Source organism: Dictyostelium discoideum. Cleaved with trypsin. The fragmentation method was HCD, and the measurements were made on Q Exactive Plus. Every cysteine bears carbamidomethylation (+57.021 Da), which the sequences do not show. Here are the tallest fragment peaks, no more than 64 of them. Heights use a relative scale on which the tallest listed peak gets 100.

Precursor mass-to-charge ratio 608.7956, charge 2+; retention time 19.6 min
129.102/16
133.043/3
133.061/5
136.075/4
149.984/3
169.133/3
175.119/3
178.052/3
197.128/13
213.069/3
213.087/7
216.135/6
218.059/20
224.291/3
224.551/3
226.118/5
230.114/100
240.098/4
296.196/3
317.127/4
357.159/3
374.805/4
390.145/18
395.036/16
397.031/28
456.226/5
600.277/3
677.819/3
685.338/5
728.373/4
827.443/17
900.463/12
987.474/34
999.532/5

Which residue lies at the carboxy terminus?
Residue: asparagine (N).

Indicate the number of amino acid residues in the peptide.
Residue count: 11.

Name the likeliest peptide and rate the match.
GCVSKPVVCPN - 99%

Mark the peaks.
133.061 -> y1, 230.114 -> y2, 390.145 -> y3, 685.338 -> y6, 900.463 -> y8, 999.532 -> y9, 218.059 -> b2, 317.127 -> b3, 728.373 -> b7, 827.443 -> b8, 987.474 -> b9, 213.087 -> y2-NH3, 600.277 -> p-NH3++, 169.133 -> int(PV-CO), 197.128 -> int(PV), 216.135 -> int(SK), 296.196 -> int(PVV), 357.159 -> int(VCP), 456.226 -> int(PVVC), 133.043 -> immonium C(cam)